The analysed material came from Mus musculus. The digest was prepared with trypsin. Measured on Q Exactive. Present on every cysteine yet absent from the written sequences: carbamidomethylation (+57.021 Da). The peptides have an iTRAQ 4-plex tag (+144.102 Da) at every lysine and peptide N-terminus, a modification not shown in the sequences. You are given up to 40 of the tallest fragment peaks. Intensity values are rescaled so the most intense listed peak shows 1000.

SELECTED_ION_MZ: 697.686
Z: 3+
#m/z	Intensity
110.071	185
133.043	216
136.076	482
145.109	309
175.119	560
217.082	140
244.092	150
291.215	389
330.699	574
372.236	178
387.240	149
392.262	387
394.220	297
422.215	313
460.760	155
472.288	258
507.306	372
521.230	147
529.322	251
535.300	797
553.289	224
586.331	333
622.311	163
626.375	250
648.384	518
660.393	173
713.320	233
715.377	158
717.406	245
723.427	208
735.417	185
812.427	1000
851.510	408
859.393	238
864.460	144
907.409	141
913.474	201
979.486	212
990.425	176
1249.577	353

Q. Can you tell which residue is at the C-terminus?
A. Arginine, i.e. R.

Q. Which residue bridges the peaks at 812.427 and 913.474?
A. Gap: 101.047 | Match: threonine (T) | Residue mass: 101.048

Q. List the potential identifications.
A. LGGYLSEDQATPENPTVR (99%)

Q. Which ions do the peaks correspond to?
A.
175.119 y1
472.288 y4
586.331 y5
715.377 y6
812.427 y7
913.474 y8
372.236 b3
535.300 b4
648.384 b5
735.417 b6
864.460 b7
979.486 b8
717.406 b6-18
507.306 a4
217.082 int(SE)
244.092 int(DQ)
136.076 imm Y
145.109 whole tag

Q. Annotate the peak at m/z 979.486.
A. Peak at m/z 979.486, assigned b8: the first 8 residues (LGGYLSED), charge 1+.

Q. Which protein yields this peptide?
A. DnaJ heat shock protein family (Hsp40) member C13 (Dnajc13, D4AFX7), residues 1594 to 1611.

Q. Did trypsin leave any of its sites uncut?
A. There are none.